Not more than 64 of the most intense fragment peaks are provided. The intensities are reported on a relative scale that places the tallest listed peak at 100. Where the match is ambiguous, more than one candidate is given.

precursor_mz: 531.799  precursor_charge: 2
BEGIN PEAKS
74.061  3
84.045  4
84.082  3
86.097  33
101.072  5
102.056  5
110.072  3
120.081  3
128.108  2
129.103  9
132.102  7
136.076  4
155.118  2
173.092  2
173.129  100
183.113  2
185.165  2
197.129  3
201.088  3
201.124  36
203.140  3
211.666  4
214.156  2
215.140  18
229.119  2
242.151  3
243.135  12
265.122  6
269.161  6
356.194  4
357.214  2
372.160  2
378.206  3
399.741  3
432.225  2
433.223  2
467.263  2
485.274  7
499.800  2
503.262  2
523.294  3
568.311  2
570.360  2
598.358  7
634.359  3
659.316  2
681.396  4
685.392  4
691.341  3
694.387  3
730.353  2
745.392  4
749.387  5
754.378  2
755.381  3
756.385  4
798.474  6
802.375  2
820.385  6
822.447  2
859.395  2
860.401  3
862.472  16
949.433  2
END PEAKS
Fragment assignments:
  265.122 y2 +M[Oxidation]V
  378.206 y3 +I
  634.359 y5 +KQ
  749.387 y6 +D
  862.472 y7 +L
  201.124 b2 +TV
  685.392 b6
  798.474 b7 +I
  399.741 b7++
  570.360 y5-CH4SO
  183.113 b2-H2O
  74.061 a1
  173.129 a2
  499.800 precursor-CH4SO++
  214.156 int. QI-CO
  229.119 int. LD
  242.151 int. QI
  357.214 int. LDK
  485.274 int. LDKQ
  84.045 Q-NH3 immonium
  84.082 K-NH3 immonium
  86.097 L/I immonium
  101.072 Q immonium
First choice: TVLDKQIM[Oxidation]V (0.99)
Elemental formula: C46H83N11O15S
Cleavages seen: 5 of 8
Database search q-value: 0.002
From protein: Kelch-like protein 15 (KLHL15, Q96M94)
Residues: 538-546
Protein's organism: Homo sapiens
Order taken from the database: T1-V2, K5-Q6, M8-V9
Likely co-fragmented peptide: LEESTFSHL, charge 2, m/z 531.76; its peaks: y1 132.102, b2 243.135, y2 269.161, y3 356.194, y4 503.262, y6 691.341, y7 820.385, y8 949.433

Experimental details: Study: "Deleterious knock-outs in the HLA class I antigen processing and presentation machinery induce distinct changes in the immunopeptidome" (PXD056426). The sample was taken from Homo sapiens. Conditions of this sample: strain: HAP1; material: cultured cells; extract: HLA class I immunopeptides (W6/32 immunoprecipitation). Protease treatment was omitted before the peptides were measured. Fragmentation was carried out by HCD, with Q Exactive HF as the instrument.